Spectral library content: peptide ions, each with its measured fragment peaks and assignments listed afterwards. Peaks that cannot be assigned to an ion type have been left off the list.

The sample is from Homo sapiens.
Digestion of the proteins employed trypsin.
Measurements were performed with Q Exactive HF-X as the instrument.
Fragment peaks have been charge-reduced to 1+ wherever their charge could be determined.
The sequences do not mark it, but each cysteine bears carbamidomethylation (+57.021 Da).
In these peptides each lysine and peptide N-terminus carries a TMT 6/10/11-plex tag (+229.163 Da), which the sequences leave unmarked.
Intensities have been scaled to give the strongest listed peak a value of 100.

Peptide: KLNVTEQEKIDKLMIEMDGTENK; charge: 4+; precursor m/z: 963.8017
230.17: 100 = tag ion
376.28: 18 = y(1)
490.32: 17 = y(2)
559.43: 4 = a(1)
587.43: 13 = b(1)
615.37: 5 = internal QEK
619.36: 8 = y(3)
700.51: 4 = b(2)
777.43: 36 = y(5)
814.56: 15 = b(3)
885.63: 7 = a(4)
892.46: 10 = y(6)
913.62: 4 = b(4)
1014.67: 6 = b(5)
1023.50: 10 = y(7)
1143.71: 10 = b(6)
1152.54: 9 = y(8)
1265.62: 4 = y(9)
1400.81: 6 = b(8)
1758.08: 9 = b(9)
1986.19: 24 = b(11)
2343.44: 12 = b(12)
2428.54: 8 = a(13)
2456.53: 14 = b(13)
2559.57: 6 = a(14)
2587.57: 18 = b(14)
2829.69: 10 = b(16)
Confidence: very strong, 99%

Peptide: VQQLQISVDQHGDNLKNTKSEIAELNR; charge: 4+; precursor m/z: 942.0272
101.07: 12 = immonium Q
110.07: 13 = immonium H
175.12: 18 = y(1)
230.17: 100 = tag ion
301.24: 11 = a(1)
329.24: 19 = b(1)
457.30: 9 = b(2)
585.36: 31 = b(3)
698.44: 34 = b(4)
826.50: 48 = b(5)
939.58: 13 = b(6)
1026.62: 6 = b(7)
1122.12: 6 = y(16)-NH3^2
1240.71: 31 = b(9)
1368.77: 13 = b(10)
2088.22: 57 = y(14)
2260.27: 65 = y(16)
2507.36: 54 = y(18)-H2O
2525.38: 32 = y(18)
2640.41: 19 = y(19)
2826.51: 26 = y(21)
3363.85: 12 = b(24)
3590.95: 24 = b(26)
Confidence: very strong, 99%

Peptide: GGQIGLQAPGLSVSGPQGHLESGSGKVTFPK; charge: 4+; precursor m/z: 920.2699
101.07: 8 = immonium Q
110.07: 5 = immonium H
155.08: 11 = internal PG
171.11: 4 = internal IG
195.09: 3 = internal GH
226.12: 9 = internal PQ
230.17: 16 = tag ion
242.15: 4 = internal QI
268.17: 9 = internal PGL
299.17: 4 = internal GQI
355.20: 9 = internal PGLS
376.28: 7 = y(1)
472.27: 17 = b(3)
473.33: 43 = y(2)
557.36: 4 = a(4)
585.36: 20 = b(4)
620.40: 8 = y(3)
642.38: 63 = b(5)
721.44: 11 = y(4)
727.47: 8 = a(6)
755.46: 54 = b(6)
820.51: 5 = y(5)
855.52: 9 = a(7)
883.52: 60 = b(7)
926.56: 6 = a(8)
954.56: 100 = b(8)
1108.63: 7 = b(10)
1221.72: 7 = b(11)
1234.79: 5 = y(7)
1308.75: 7 = b(12)
1321.82: 4 = y(8)
1378.85: 10 = y(9)
1407.82: 4 = b(13)
1465.88: 27 = y(10)
1494.85: 4 = b(14)
1551.87: 7 = b(15)
1594.92: 37 = y(11)
1708.00: 39 = y(12)
1845.06: 28 = y(13)
1902.08: 33 = y(14)
2013.12: 6 = y(15)-NH3
2030.14: 6 = y(15)
2109.18: 4 = y(16)-H2O
2127.20: 54 = y(16)
2184.22: 57 = y(17)
2253.23: 15 = y(18)-H2O
2271.25: 71 = y(18)
2370.32: 16 = y(19)
2439.33: 5 = y(20)-H2O
2457.35: 30 = y(20)
2570.42: 7 = y(21)
2627.45: 8 = y(22)
2706.49: 10 = y(23)-H2O
2724.51: 64 = y(23)
2795.54: 7 = y(24)
3678.07: 29 = prec
Confidence: very strong, 99%